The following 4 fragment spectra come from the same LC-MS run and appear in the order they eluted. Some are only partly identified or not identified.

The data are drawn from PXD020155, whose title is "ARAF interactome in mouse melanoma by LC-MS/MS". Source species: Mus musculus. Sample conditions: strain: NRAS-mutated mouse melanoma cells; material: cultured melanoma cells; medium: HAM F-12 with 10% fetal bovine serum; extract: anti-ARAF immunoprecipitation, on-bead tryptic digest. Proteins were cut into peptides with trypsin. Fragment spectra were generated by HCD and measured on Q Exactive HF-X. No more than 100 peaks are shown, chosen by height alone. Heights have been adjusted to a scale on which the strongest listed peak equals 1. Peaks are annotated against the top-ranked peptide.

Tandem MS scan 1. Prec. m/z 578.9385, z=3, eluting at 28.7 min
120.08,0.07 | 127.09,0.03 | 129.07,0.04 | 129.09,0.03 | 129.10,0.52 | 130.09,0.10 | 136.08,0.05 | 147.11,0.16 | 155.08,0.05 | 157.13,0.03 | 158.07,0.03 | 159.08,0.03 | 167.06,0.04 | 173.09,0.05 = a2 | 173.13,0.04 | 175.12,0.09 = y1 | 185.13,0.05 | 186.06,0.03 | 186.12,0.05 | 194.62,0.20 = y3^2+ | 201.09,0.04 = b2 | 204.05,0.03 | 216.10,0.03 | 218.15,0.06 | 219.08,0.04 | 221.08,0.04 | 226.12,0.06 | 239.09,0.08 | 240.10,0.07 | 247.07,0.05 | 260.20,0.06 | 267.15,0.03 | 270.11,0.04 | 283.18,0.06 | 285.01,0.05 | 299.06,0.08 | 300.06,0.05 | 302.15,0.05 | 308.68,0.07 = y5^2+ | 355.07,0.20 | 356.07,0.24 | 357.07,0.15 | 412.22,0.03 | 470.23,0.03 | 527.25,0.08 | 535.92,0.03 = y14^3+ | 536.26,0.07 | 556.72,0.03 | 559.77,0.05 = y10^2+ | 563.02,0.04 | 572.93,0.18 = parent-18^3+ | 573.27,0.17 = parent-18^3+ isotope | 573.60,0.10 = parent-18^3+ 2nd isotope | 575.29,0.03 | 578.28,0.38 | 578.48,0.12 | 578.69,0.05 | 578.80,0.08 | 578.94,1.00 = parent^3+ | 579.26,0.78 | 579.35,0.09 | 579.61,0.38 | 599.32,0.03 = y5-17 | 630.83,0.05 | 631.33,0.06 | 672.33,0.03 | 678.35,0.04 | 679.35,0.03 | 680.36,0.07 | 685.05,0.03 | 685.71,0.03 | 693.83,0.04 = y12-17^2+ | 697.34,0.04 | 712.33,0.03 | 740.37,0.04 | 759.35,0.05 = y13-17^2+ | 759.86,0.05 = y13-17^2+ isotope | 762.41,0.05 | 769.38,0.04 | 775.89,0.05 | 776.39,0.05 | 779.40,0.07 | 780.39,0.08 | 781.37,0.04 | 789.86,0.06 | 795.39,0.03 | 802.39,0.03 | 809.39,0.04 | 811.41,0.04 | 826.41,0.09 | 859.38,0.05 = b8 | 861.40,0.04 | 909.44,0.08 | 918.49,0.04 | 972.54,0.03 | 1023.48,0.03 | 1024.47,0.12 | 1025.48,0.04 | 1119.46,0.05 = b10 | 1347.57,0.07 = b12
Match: EAMERANGMELDGRR
Confidence: 65%
Observed mass: 1733.794 Da

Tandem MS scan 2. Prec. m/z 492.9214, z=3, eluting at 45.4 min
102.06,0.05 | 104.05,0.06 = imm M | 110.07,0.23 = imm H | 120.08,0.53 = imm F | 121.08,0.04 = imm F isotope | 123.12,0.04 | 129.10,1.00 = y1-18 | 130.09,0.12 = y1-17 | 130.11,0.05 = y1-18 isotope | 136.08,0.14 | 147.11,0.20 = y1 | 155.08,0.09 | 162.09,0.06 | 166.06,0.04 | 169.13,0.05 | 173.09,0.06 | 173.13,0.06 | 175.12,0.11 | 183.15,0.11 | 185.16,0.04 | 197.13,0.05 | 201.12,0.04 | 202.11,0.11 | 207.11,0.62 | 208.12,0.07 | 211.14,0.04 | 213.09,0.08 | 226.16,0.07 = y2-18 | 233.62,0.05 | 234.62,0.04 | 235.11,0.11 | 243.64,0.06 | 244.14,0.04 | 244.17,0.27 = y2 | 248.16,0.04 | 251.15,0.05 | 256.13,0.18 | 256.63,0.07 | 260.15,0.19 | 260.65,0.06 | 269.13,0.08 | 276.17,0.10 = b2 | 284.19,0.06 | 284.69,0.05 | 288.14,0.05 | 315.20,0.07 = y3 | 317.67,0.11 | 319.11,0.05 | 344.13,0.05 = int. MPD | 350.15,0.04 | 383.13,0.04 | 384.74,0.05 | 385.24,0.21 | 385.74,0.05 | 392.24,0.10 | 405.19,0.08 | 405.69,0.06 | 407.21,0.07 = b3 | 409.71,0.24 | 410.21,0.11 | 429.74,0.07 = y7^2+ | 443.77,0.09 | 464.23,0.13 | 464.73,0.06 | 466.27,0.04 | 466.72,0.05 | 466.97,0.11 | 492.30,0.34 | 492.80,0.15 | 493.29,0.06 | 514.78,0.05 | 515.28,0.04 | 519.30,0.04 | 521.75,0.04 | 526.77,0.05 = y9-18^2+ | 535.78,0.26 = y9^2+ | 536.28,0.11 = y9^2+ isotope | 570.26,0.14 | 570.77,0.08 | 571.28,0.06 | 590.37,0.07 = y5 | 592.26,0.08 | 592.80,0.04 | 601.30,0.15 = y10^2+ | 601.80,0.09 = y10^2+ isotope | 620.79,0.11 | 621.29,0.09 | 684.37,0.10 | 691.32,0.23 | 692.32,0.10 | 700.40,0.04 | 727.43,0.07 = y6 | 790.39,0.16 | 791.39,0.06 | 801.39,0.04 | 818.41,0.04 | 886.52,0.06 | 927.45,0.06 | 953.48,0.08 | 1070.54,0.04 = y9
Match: FKMPDMHFKAPK
Confidence: 99%
Intensity explained: 35%; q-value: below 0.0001; Observed mass: 1475.742 Da

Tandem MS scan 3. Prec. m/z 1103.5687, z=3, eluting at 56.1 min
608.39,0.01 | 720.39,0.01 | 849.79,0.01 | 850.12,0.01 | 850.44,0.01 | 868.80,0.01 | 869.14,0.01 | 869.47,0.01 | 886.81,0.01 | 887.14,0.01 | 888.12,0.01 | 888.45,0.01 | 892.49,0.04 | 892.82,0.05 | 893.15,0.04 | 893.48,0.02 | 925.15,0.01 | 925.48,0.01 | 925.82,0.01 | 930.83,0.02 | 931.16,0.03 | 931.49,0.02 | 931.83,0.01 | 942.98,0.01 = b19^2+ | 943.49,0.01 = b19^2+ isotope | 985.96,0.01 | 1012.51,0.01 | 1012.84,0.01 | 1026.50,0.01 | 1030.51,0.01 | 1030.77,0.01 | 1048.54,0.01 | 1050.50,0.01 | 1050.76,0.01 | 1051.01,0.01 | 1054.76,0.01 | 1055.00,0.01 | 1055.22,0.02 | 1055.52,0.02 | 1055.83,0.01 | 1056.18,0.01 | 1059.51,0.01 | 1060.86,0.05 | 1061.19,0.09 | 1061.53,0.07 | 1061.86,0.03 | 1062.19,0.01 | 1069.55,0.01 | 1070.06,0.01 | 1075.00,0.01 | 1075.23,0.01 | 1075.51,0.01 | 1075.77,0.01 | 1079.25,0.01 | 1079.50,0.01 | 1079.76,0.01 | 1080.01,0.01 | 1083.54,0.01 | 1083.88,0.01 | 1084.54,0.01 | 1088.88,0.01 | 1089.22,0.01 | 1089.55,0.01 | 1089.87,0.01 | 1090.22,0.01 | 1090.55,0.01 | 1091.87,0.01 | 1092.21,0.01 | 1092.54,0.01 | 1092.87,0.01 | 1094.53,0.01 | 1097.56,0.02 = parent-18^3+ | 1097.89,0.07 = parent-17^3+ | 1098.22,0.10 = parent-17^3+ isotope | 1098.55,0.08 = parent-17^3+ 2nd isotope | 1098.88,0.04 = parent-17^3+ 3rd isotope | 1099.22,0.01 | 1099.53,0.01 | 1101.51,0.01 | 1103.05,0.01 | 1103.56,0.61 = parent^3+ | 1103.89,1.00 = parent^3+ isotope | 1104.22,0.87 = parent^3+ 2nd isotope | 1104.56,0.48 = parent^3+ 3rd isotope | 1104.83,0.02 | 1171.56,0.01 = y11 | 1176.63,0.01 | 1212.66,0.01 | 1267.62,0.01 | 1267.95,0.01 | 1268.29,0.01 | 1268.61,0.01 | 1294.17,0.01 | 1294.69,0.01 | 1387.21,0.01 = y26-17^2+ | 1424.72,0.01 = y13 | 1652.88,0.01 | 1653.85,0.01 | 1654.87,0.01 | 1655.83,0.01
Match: AGFAGDDAPRAVFPSIVGRPRHQGVMVGMGQK
Confidence: 60%
Observed mass: 3307.684 Da

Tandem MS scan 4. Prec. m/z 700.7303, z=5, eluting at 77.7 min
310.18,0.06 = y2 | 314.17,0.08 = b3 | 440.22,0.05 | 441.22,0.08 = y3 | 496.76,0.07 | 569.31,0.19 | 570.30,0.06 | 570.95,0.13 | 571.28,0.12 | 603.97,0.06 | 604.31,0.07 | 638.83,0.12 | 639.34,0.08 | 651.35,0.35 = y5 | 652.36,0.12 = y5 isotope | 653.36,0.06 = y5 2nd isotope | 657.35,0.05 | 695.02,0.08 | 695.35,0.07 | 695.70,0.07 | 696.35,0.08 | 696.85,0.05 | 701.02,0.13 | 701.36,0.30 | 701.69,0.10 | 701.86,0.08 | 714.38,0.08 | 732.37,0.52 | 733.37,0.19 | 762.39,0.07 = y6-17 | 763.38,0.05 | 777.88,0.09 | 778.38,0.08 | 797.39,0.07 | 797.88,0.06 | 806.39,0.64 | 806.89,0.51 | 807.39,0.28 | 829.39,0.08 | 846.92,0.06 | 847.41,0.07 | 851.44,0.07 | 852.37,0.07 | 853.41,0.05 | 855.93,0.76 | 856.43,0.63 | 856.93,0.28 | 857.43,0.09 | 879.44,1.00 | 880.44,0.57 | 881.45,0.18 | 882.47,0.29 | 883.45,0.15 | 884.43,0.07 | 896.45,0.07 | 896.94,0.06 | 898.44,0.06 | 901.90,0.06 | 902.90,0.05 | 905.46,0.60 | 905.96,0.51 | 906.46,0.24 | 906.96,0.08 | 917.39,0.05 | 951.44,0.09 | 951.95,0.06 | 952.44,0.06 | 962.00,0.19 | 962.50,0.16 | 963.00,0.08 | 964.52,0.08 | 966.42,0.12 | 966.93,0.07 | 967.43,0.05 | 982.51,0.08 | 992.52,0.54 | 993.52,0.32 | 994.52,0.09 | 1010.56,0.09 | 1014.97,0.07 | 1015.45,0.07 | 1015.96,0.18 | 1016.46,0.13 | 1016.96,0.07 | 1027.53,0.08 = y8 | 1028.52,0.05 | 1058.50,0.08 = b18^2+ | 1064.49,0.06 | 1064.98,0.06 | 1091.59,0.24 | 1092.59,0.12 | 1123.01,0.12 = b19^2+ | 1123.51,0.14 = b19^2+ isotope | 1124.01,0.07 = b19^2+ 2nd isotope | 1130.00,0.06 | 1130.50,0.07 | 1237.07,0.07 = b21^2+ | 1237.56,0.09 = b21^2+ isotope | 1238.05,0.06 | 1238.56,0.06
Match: DVVVDLVCYRRNGHNEMDEPMFTQPLMYK
Confidence: 90%
Intensity explained: 9%; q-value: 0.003; Observed mass: 3498.615 Da